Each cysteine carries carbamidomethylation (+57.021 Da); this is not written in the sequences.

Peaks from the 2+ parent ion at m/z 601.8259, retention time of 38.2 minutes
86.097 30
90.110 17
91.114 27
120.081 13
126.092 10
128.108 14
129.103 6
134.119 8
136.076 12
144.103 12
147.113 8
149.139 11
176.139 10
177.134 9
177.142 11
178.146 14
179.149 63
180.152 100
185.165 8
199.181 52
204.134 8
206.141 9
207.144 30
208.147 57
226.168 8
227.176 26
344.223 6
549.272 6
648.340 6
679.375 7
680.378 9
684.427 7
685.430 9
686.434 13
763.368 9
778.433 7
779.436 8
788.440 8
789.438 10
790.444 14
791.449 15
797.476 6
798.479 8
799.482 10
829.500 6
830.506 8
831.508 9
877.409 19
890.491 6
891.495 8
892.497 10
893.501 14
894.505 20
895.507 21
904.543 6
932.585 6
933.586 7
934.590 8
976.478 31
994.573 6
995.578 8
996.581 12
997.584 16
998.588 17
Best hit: LIVNDVECIK (50%) / LIVNDVECLK (50%)
I/L variants: identical fragment masses.
Precursor neutral mass: 1201.637 Da
Explained peaks, taking the likeliest candidate: immonium L/I (86.097), y1-H2O (129.103), y1 (147.113), a2 (199.181), b2 (227.176), y4 (549.272), y5 (648.340), y6 (763.368), y7 (877.409), y8 (976.478)

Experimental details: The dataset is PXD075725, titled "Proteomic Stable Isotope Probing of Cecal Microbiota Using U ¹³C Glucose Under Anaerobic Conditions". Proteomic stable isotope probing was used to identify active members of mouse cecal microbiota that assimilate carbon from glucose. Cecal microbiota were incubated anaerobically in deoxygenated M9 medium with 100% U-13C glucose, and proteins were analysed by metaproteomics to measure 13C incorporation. Conditions of this sample: organism: mouse cecal microbiota; treatment: 100% U-13C glucose labelling; medium: deoxygenated M9 medium with 0.3 g/L sodium thioglycolate; setting: anaerobic incubation. The peptides result from digestion with trypsin. Instrument: Orbitrap Fusion Lumos; fragmentation: HCD.